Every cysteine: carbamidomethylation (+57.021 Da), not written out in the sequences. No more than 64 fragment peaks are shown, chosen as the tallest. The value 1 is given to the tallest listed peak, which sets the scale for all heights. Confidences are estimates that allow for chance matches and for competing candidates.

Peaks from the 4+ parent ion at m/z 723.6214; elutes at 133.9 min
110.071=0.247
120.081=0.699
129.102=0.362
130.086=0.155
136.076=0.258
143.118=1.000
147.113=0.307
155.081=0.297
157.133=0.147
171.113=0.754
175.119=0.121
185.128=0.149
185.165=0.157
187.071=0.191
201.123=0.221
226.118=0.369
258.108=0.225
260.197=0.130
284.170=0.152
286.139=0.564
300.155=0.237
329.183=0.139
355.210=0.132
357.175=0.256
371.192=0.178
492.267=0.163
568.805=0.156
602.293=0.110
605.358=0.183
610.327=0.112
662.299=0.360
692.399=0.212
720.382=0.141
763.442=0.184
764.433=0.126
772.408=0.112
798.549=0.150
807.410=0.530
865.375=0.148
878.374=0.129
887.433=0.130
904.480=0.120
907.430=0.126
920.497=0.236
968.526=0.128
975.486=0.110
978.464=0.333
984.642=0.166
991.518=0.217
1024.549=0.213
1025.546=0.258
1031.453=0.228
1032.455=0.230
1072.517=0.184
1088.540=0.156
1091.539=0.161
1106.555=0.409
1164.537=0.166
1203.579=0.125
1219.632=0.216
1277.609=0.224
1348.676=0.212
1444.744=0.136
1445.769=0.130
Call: VADALANAAGHLDDLPGALS[+27.9949]ALSDLHAHK (probable)
Calculated mass: 2890.4573 Da; Precursor error: -0.3 ppm; Share of listed intensity explained: 58%; Bond coverage: 15 of 28; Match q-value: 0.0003; Neutral mass: 2890.456 Da; Residues the ladder does not order: V1-A2, L5-L15, P16-A18
Annotation:
mz,ion
147.113,y1
284.170,y2
355.210,y3
492.267,y4
605.358,y5
720.382,y6
807.410,y7
920.497,y8
991.518,y9
1106.555,y10
1219.632,y11
610.327,y11(2+)
1444.744,y14
171.113,b2
286.139,b3
357.175,b4
129.102,y1-H2O
130.086,y1-NH3
1088.540,y10-H2O
143.118,a2
329.183,a4
155.081,int. PG
157.133,int. AL-CO
185.128,int. AL
187.071,int. AD
201.123,int. LS
226.118,int. PGA
258.108,int. ADA
300.155,int. DAL
371.192,int. ADAL
110.071,immonium H

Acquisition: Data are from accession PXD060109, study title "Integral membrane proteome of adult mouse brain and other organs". The origin of the sample is Mus musculus. Sample conditions: genotype: wild type; material: spleen; extract: integral membrane fraction (carbonate-extracted); time: adult. For digestion, trypsin was used.